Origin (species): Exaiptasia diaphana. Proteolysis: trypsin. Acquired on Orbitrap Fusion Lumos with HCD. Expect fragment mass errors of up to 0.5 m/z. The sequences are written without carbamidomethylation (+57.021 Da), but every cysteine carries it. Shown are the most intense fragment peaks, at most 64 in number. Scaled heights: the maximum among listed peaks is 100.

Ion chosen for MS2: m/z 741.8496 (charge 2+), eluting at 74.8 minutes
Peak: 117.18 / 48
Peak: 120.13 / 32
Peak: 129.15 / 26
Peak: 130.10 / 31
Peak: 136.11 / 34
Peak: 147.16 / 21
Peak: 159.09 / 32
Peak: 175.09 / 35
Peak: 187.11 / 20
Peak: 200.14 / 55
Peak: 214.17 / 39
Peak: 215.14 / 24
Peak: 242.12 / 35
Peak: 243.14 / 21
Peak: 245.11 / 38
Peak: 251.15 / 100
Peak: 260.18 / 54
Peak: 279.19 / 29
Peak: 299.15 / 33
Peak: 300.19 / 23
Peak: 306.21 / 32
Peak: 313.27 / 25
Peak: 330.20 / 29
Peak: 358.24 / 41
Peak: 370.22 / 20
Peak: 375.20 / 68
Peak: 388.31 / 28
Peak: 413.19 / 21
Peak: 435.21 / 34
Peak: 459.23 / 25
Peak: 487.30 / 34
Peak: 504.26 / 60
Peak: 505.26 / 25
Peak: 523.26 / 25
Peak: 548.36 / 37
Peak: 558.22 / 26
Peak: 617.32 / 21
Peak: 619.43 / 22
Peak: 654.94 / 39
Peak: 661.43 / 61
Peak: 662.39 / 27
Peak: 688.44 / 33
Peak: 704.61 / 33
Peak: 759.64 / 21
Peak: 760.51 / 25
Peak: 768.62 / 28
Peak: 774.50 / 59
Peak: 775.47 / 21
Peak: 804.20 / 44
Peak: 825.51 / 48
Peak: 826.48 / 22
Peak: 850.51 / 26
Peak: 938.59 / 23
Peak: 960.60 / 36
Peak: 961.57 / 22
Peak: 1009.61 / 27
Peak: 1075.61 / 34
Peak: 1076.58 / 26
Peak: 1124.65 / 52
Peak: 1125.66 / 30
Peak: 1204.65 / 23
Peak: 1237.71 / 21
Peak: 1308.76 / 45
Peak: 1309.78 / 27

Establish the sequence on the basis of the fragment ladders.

Neutral precursor mass: 1481.685 Da, from m/z 741.8496 at charge 2+.

y ladder, read from the C-terminal end, beginning with water plus a proton (19.018):
y1 175.09: +156.07 = R
y2 306.21: +131.12 = M
y3 435.21: +129.00 = E
y4 548.36: +113.15 = L/I
y5 661.43: +113.07 = L/I
y6 774.50: +113.07 = L/I
y7 960.60: +186.10 = W
y8 1075.61: +115.01 = D
y9 1204.65: +129.04 = E
Last y ion to whole peptide (MH+): 278.04 = possibly D + Y, or F + M, or M + M(+15.99) (order not shown)

We read the b series from the N-terminus, starting from a proton (1.007):
b2 279.19: +278.18 = possibly D + Y, or F + M, or M + M(+15.99) (order not shown)
b4 523.26: +244.07 = possibly D + E, or F + P, or L/I + M, or M(+15.99) + P (order not shown)
b? 1308.76: +785.50 = a stretch that the mass alone does not identify
MH+ less water exceeds the last b ion by 155.92, corresponding to R

These singly charged ions give only part of the sequence: {278.18}EDWLLLEMR. Read L as L or I.

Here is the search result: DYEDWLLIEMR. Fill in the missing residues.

278.18 = DY (calculated 278.090)
Total: 1481.686 Da calculated, 1481.685 Da from the precursor.

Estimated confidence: high
Annotated peaks:
251.15  a2
661.43  y5
774.50  y6
1308.76  b10
548.36  y4
960.60  y7
175.09  y1
136.11  immonium Y
435.21  y3
1075.61  y8
159.09  immonium W
306.21  y2
279.19  b2
1309.78  b10 isotope
662.39  y5 isotope
1076.58  y8 isotope
523.26  b4
1204.65  y9
961.57  y7 isotope
775.47  y6 isotope